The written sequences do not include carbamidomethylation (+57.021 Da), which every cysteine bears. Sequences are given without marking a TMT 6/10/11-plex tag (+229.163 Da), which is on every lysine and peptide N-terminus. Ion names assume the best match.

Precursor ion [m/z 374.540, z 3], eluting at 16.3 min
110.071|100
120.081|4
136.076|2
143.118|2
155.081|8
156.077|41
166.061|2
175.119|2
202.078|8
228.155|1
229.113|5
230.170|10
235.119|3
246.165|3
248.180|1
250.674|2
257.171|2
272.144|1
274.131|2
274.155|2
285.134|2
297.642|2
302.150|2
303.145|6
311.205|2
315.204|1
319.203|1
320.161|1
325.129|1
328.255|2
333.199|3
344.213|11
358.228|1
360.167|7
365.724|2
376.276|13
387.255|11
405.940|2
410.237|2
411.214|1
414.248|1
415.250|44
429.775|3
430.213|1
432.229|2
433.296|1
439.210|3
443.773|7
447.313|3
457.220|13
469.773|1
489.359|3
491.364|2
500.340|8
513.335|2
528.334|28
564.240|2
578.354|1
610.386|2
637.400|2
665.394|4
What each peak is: 156.077: y(1), 303.145: y(2), 360.167: y(3), 457.220: y(4), 229.113: y(4)(2+), 297.642: y(5)(2+), 344.213: b(1), 415.250: b(2), 528.334: b(3), 665.394: b(4), 333.199: b(4)(2+), 410.237: b(6)(2+), 285.134: y(2)-18, 439.210: y(4)-18, 387.255: a(2), 500.340: a(3), 637.400: a(4), 155.081: internal PG, 235.119: internal HP, 302.150: internal PGF, 110.071: immonium H, 120.081: immonium F, 230.170: intact tag
Leading candidate: NAIHPGFH
Probability: 0.99
Modifications: only the fixed ones
Formula: C49[13C]4H77N14[15N]O12
Intensity explained: 78%
Order taken from the database: none

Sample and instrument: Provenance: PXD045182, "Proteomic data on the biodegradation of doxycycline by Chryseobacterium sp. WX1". Biological source: Chryseobacterium sp. P567. Conditions of this sample: strain: WX1; material: cells; time: 24 h; medium: doxycycline degradation medium. Proteolysis: trypsin. The mass spectrometer used was Orbitrap Exploris 480, with HCD as the fragmentation method.